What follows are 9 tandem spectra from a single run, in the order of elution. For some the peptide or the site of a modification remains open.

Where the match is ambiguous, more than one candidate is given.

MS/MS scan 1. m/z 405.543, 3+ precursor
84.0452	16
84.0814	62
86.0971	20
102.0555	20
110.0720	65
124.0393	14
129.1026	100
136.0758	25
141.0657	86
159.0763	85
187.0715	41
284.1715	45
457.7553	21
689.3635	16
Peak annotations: 284.1715 y2, 689.3635 y5, 457.7553 y7++, 187.0715 b2, 129.1026 y1-H2O, 159.0763 a2, 84.0452 imm E-H2O, 84.0814 imm K-NH3, 86.0971 imm L/I, 102.0555 imm E, 110.0720 imm H, 136.0758 imm Y
Putative peptide: GENPKEYLHK (0.90)
Mods: none
Theoretical neutral mass: 1213.6091 Da
Bonds covered: 4 of 9

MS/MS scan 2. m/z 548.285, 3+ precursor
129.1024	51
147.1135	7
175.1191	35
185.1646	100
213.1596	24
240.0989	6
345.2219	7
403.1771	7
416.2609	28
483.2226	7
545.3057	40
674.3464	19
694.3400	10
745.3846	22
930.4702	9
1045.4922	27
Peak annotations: 175.1191 y1, 345.2219 y3, 416.2609 y4, 545.3057 y5, 674.3464 y6, 745.3846 y7, 930.4702 y9, 1045.4922 y10, 213.1596 b2, 185.1646 a2
Putative peptide: IVEQKDANAEEAAVR (0.99)
Mods: none
Theoretical neutral mass: 1641.8322 Da
Bonds covered: 9 of 14

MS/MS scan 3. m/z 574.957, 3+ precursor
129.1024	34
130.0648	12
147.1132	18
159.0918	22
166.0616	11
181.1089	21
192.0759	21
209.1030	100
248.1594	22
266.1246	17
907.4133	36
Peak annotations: 147.1132 y1, 248.1594 y2, 907.4133 y8, 209.1030 b2, 266.1246 b3, 129.1024 y1-H2O, 181.1089 a2, 159.0918 imm W
Putative peptide: AHGVSVKHESDAAWTK (0.90)
Mods: none
Theoretical neutral mass: 1721.8485 Da
Bonds covered: 5 of 15

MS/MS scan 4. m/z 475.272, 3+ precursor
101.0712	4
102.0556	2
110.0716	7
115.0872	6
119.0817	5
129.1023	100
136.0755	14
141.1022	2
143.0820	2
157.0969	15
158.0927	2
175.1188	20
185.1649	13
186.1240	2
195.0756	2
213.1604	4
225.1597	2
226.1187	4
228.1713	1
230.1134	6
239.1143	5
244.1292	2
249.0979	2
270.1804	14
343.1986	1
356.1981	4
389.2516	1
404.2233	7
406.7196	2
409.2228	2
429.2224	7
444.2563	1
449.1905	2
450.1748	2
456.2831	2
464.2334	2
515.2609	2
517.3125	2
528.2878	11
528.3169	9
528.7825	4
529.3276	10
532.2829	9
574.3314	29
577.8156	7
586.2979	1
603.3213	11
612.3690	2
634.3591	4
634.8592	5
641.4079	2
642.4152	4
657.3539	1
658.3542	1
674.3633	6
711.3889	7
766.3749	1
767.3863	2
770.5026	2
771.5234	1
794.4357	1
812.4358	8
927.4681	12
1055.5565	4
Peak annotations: 175.1188 y1, 389.2516 y3, 517.3125 y4, 574.3314 y5, 711.3889 y6, 356.1981 y6++, 812.4358 y7, 406.7196 y7++, 927.4681 y8, 464.2334 y8++, 1055.5565 y9, 528.2878 y9++, 577.8156 y10++, 634.3591 y11++, 157.0969 b2, 270.1804 b3, 612.3690 b6, 158.0927 y1-NH3, 186.1240 y3-H2O++, 794.4357 y7-H2O, 129.1023 a2, 185.1649 int. VL-CO, 213.1604 int. VL, 228.1713 int. VK, 230.1134 int. QT, 239.1143 int. TH, 244.1292 int. KD, 343.1986 int. VKD, 456.2831 int. LVKD, 101.0712 imm Q, 110.0716 imm H, 634.8592 y11++ M+1
Putative peptide: GVLVKDTHGQTIR (0.99)
Mods: none
Theoretical neutral mass: 1422.7943 Da
Bonds covered: 10 of 12

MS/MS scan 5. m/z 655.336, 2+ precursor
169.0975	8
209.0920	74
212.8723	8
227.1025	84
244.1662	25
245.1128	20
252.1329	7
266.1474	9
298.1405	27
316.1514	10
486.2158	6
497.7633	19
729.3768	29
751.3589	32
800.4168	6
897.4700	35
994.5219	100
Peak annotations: 244.1662 y2, 729.3768 y7, 800.4168 y8, 897.4700 y9, 994.5219 y10, 497.7633 y10++, 245.1128 b2, 316.1514 b3, 227.1025 b2-H2O, 298.1405 b3-H2O, 169.0975 int. AP
Putative peptide: (ac)-TTAPPAPASTEPK (0.99)
Mods: acetylation on the N-terminus
Theoretical neutral mass: 1308.6561 Da
Bonds covered: 6 of 12

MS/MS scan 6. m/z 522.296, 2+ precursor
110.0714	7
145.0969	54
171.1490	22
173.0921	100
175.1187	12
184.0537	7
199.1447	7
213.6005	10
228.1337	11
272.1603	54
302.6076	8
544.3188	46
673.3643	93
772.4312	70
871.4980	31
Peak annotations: 175.1187 y1, 544.3188 y5, 673.3643 y6, 772.4312 y7, 871.4980 y8, 173.0921 b2, 272.1603 b3, 145.0969 a2, 171.1490 int. VV-CO, 199.1447 int. VV
Putative peptide: TAVVEGLAQR (0.99)
Mods: none
Theoretical neutral mass: 1042.5771 Da
Bonds covered: 5 of 9

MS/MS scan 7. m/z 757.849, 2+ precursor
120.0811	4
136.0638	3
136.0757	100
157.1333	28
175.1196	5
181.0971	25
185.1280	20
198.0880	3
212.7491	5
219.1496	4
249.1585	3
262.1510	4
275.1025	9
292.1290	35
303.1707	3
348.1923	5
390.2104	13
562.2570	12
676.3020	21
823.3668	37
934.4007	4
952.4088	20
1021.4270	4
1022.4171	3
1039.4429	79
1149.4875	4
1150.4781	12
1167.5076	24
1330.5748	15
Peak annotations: 175.1196 y1, 262.1510 y2, 390.2104 y3, 562.2570 y5, 676.3020 y6, 823.3668 y7, 952.4088 y8, 1039.4429 y9, 1167.5076 y10, 1330.5748 y11, 185.1280 b2, 348.1923 b3, 934.4007 y8-H2O, 1021.4270 y9-H2O, 1022.4171 y9-NH3, 1149.4875 y10-H2O, 1150.4781 y10-NH3, 157.1333 a2, 292.1290 int. YQ, 120.0811 imm F, 136.0757 imm Y
Putative peptide: ALYQSEFNGDQSR (0.99)
Mods: none
Theoretical neutral mass: 1513.6797 Da
Bonds covered: 10 of 12

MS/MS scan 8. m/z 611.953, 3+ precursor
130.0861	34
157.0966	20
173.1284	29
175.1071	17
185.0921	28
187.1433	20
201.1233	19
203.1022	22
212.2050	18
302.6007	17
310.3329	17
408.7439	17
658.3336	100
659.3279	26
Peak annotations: 658.3336 y6, 203.1022 b2, 185.0921 b2-H2O, 175.1071 a2
Putative peptide: TTEDIFTGSSHPMPTGR (0.60)

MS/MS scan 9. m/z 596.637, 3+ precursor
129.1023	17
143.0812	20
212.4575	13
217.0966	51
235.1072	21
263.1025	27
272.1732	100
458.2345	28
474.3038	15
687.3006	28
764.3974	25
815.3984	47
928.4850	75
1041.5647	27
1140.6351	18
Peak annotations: 272.1732 y2, 458.2345 y4, 687.3006 y6, 815.3984 y7, 928.4850 y8, 1041.5647 y9, 1140.6351 y10, 263.1025 b2, 235.1072 a2, 143.0812 int. AA
Putative peptide: FDENAAVILKNDGEPR (0.99)
Mods: none
Theoretical neutral mass: 1786.8850 Da
Bonds covered: 8 of 15

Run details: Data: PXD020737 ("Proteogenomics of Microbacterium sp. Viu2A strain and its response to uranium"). The sample under study is from Microbacterium sp. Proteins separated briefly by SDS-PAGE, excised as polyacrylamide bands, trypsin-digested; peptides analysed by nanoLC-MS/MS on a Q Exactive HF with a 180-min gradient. Conditions of this sample: strain: Viu2A. Proteins were subjected to digestion with trypsin. The instrument in this experiment was Q Exactive HF.